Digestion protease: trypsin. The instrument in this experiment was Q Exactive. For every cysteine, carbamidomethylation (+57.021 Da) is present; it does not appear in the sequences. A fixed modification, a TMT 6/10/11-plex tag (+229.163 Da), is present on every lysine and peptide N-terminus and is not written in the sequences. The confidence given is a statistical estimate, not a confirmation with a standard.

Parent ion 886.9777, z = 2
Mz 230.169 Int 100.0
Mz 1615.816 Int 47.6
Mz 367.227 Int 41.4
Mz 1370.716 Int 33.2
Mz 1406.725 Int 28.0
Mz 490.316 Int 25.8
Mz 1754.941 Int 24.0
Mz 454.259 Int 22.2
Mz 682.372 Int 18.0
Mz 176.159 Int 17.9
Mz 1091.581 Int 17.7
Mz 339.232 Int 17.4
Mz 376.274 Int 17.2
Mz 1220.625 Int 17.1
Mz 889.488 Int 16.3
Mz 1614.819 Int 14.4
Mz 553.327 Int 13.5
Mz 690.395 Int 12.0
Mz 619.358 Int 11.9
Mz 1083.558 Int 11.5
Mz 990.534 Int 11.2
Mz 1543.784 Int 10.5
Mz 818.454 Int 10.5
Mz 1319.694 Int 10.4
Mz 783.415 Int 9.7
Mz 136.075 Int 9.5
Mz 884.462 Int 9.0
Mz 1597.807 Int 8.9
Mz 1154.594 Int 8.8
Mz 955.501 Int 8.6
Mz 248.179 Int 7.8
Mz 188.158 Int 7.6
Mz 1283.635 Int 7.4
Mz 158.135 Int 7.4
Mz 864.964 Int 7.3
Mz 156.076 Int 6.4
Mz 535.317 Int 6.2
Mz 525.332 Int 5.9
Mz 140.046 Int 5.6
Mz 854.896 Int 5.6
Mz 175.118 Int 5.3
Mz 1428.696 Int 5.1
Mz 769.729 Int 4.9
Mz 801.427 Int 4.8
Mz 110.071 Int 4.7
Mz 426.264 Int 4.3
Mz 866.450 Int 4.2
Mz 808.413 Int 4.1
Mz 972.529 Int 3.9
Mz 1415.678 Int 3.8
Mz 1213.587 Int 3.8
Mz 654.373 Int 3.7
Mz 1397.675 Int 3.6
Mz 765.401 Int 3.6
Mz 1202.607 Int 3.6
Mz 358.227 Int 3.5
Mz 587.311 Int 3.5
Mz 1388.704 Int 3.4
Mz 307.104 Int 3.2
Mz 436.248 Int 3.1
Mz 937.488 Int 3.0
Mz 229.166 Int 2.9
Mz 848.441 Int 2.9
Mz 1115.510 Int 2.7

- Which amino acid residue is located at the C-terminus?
  Lysine, written K.

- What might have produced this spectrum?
  HSVETTAQAENK
Probability: 99%

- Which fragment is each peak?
  230.169: tag ion, 367.227: b1, 1406.725: y11, 490.316: y2, 454.259: b2, 682.372: b4, 1091.581: y8, 339.232: a1, 376.274: y1, 1220.625: y9, 889.488: y6, 553.327: b3, 690.395: y4, 619.358: y3, 1083.558: b8, 990.534: y7, 818.454: y5, 1319.694: y10, 783.415: b5, 884.462: b6, 1154.594: b9, 955.501: b7, 1283.635: b10, 535.317: b3-H2O, 525.332: a3, 801.427: y5-NH3, 110.071: imm. H, 426.264: a2, 866.450: b6-H2O, 972.529: y7-H2O, 654.373: a4, 1397.675: b11, 765.401: b5-H2O, 1202.607: y9-H2O, 1388.704: y11-H2O, 436.248: b2-H2O, 937.488: b7-H2O

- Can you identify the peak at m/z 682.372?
  m/z 682.372 is b4: the first 4 residues (HSVE), charge 1+.

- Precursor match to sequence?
  Calculated m/z 886.9808 implies an error of -3.5 ppm.

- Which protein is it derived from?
  H(+)-transporting two-sector ATPase (NEMVEDRAFT_v1g246966, A7SRN1), residues 551 to 562.